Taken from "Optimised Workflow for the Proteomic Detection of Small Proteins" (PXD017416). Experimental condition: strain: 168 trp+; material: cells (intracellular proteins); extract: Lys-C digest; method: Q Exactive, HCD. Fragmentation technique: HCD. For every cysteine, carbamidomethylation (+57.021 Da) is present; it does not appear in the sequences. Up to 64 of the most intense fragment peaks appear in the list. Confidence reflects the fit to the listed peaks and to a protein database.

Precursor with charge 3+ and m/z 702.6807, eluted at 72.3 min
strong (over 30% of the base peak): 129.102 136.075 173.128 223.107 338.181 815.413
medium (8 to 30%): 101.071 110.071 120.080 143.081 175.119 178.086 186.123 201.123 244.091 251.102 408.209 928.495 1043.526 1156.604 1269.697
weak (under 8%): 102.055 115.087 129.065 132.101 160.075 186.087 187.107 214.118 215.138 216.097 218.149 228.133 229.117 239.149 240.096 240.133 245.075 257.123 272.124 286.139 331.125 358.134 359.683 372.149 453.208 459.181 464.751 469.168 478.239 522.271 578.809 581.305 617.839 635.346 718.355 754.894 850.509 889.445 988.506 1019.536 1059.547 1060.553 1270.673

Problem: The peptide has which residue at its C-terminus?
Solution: That is arginine (R).

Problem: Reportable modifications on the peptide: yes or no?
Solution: Modifications to report: none.

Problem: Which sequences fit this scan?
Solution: SYTNDQQILDLPHKDYR
P(correct): 99%

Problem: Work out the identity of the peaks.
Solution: 101.071 is imm. Q, 110.071 is imm. H, 136.075 is imm. Y, 175.119 is y_1+, 201.123 is internal-LD-CO, 216.097 is internal-TN, 223.107 is a_2+, 229.117 is internal-LD, 244.091 is internal-DQ, 251.102 is b_2+, 257.123 is internal-QQ, 331.125 is internal-TND, 338.181 is y_2+, 358.134 is internal-NDQ, 359.683 is y_5++, 372.149 is internal-DQQ, 408.209 is y_6++, 453.208 is y_3+, 459.181 is internal-TNDQ, 464.751 is y_7++, 478.239 is internal-PHKD, 522.271 is y_8++, 578.809 is y_9++, 581.305 is y_4+, 635.346 is y_10++, 718.355 is y_5+, 754.894 is y_12-NH3++, 815.413 is y_6+, 928.495 is y_7+, 1043.526 is y_8+, 1156.604 is y_9+, 1269.697 is y_10+

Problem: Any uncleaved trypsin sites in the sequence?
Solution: 1: after K14.

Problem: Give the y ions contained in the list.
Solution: y1, y2, y3, y4, y5, y6, y7, y8, y9 and y10.

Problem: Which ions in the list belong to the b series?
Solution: b2.